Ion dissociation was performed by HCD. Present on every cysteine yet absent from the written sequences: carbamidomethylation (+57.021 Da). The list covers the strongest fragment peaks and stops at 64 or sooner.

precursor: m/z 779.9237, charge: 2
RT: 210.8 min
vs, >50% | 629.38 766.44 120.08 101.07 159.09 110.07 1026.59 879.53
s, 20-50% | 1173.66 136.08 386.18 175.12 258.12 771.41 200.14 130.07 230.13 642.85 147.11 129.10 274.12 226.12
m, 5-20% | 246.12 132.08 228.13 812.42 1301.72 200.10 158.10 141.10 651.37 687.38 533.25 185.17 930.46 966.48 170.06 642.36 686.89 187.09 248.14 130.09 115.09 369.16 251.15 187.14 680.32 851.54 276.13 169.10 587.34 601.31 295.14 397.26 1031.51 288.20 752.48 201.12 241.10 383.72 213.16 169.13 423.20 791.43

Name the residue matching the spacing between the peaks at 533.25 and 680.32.
Observed difference: 147.07. Matching residue: phenylalanine (F). Residue mass: 147.07.

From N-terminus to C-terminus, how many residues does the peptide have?
Residue count: 12.

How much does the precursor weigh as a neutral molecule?
A neutral mass of 1557.833 Da follows from (m/z − 1.00728) × 2.

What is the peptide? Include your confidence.
WAQFFIHPLMIR, probability 99%

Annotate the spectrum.
ion	m/z
immonium Q	101.07
immonium H	110.07
immonium F	120.08
immonium W	159.09
y1	175.12
AQ internal	200.10
a2	230.13
QF-CO internal	248.14
IH internal	251.15
b2	258.12
QF internal	276.13
y2	288.20
FF internal	295.14
b3-NH3	369.16
y6²⁺	383.72
b3	386.18
QFF internal	423.20
b4	533.25
y9²⁺	587.34
y5	629.38
y10-NH3²⁺	642.85
y10²⁺	651.37
b5	680.32
y11²⁺	686.89
y11²⁺ isotope	687.38
y6	766.44
precursor-NH3²⁺	771.41
y7	879.53
b7	930.46
y8	1026.59
y9	1173.66
y10	1301.72

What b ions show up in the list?
b2, b3, b4, b5 and b7.

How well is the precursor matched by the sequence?
The calculated value is m/z 779.9212, and the resulting error is +3.2 ppm.

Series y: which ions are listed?
y1, y2, y5, y6, y7, y8, y9, y10 and y11.